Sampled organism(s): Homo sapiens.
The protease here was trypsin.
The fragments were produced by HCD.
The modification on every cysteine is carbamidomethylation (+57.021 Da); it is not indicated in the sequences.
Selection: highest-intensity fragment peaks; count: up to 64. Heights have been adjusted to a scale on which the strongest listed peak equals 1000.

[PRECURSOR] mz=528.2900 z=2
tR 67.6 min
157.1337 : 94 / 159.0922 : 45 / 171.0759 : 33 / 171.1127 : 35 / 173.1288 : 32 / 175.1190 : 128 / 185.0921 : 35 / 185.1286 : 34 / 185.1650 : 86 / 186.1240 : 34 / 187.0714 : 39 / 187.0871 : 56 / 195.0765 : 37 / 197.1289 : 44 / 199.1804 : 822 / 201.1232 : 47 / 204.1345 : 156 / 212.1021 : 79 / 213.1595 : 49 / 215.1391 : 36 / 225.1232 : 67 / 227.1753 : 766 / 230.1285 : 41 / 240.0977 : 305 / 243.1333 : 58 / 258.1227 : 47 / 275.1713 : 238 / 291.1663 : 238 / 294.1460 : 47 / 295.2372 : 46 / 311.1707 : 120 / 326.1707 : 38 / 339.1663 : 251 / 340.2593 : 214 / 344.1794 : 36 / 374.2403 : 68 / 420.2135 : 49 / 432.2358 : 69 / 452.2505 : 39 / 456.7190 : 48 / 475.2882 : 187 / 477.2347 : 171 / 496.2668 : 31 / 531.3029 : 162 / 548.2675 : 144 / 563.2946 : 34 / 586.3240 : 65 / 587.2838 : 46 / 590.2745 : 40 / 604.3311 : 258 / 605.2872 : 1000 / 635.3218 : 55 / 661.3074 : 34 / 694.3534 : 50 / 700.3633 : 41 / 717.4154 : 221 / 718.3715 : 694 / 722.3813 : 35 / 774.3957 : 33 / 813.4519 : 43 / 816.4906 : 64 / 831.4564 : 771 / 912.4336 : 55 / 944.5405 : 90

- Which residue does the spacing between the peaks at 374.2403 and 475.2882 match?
  It works out to 101.0479, which fits threonine (T) (residue mass 101.0477).

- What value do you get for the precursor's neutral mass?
  By the relation M = (m/z − 1.00728) × 2, M is 1054.565 Da.

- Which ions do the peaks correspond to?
  186.1240 y2-H2O, 204.1345 y2, 212.1021 a2, 240.0977 b2, 275.1713 y3, 311.1707 a3, 326.1707 int. LET-H2O, 339.1663 b3, 344.1794 int. LET, 374.2403 y4, 452.2505 b4, 475.2882 y5, 586.3240 y6-H2O, 604.3311 y6, 717.4154 y7, 816.4906 y8, 944.5405 y9

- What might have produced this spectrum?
    [Gln->pyro-Glu]-QQVLETVAGK (prob. 99%)

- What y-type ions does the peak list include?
  y2, y3, y4, y5, y6, y7, y8 and y9.

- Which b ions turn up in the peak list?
  b2, b3 and b4.

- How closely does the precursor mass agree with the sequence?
  Calc. m/z 528.2902, error -0.4 ppm.